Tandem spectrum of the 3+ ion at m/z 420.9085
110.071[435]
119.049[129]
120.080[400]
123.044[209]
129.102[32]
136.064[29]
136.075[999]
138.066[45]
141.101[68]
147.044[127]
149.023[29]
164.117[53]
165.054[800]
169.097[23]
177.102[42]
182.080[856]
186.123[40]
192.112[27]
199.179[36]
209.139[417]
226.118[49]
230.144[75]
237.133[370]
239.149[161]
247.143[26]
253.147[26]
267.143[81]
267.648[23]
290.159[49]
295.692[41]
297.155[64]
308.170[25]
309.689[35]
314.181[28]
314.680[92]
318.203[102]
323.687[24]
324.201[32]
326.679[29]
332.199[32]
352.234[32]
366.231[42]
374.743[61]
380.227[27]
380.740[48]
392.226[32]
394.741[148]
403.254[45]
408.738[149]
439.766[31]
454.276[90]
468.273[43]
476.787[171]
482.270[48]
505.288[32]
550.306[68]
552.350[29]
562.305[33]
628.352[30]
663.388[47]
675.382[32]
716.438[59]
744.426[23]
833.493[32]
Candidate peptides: {"HVAGK[+57.0215]ILGFVY": 0.70}
Peak identities:
Imm-H 110.071
Imm-F 120.080
Imm-Y 136.075
y1 182.080
a2 209.139
b2 237.133
int. FV 247.143
b5-NH3++ 267.143
b3-H2O 290.159
b3 308.170
int. AGK[+57.0215] 314.181
b6-NH3++ 323.687
b6++ 332.199
b7-NH3++ 380.227
b8-NH3++ 408.738
b9-NH3++ 482.270
b5 550.306
b6 663.388
b8 833.493

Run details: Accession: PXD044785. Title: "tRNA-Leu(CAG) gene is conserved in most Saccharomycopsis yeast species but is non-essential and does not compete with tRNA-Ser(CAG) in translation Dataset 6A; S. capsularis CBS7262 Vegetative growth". This one is from Saccharomycopsis capsularis. Digestion of the proteins employed trypsin. How were the spectra acquired? On Q Exactive, using HCD.